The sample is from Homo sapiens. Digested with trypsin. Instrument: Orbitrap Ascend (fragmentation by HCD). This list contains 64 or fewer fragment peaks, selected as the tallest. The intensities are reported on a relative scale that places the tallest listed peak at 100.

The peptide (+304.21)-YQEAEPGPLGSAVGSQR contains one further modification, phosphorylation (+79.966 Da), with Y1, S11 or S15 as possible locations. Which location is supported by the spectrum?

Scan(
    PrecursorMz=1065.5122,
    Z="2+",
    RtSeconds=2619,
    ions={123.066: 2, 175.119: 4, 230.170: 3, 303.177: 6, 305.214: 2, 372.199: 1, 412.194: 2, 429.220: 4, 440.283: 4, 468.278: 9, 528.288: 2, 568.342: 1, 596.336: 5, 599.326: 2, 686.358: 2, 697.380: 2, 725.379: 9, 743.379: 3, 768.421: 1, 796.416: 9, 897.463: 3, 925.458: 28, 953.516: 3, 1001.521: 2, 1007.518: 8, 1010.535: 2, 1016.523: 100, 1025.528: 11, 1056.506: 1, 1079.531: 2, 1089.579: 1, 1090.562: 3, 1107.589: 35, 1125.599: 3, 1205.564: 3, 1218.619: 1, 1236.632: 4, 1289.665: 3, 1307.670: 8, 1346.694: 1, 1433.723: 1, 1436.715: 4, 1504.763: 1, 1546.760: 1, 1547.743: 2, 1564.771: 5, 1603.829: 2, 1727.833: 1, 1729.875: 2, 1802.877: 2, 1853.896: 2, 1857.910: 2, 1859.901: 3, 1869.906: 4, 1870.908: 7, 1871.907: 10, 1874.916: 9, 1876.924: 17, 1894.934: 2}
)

Site assignment: S15 ((+304.21)-YQEAEPGPLGSAVGS(+79.97)QR). The site that agrees with b11 at 1433.723, b12 at 1504.763 and b13 at 1603.829 is S15 and not S11. Supporting ion data: b1 at 468.278, b4 at 796.416 and b5 at 925.458. Fit: S15, not Y1.

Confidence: almost certain, 99%
Explained peaks: 175.119 (y1), 303.177 (y2), 305.214 (tag ion), 372.199 (y3-H3PO4), 429.220 (y4-H3PO4), 440.283 (a1), 468.278 (b1), 528.288 (y5-H3PO4), 568.342 (a2), 596.336 (b2), 599.326 (y6-H3PO4), 686.358 (y7-H3PO4), 697.380 (a3), 725.379 (b3), 743.379 (y8-H3PO4), 768.421 (a4), 796.416 (b4), 897.463 (a5), 925.458 (b5), 953.516 (y10-H3PO4), 1010.535 (y11-H3PO4), 1016.523 (parent-H3PO4^2), 1056.506 (parent-H2O^2), 1079.531 (b7), 1107.589 (y12-H3PO4), 1205.564 (y12), 1236.632 (y13-H3PO4), 1289.665 (b9), 1307.670 (y14-H3PO4), 1346.694 (b10), 1433.723 (b11), 1436.715 (y15-H3PO4), 1504.763 (b12), 1564.771 (y16-H3PO4), 1603.829 (b13), 1729.875 (b15-H3PO4)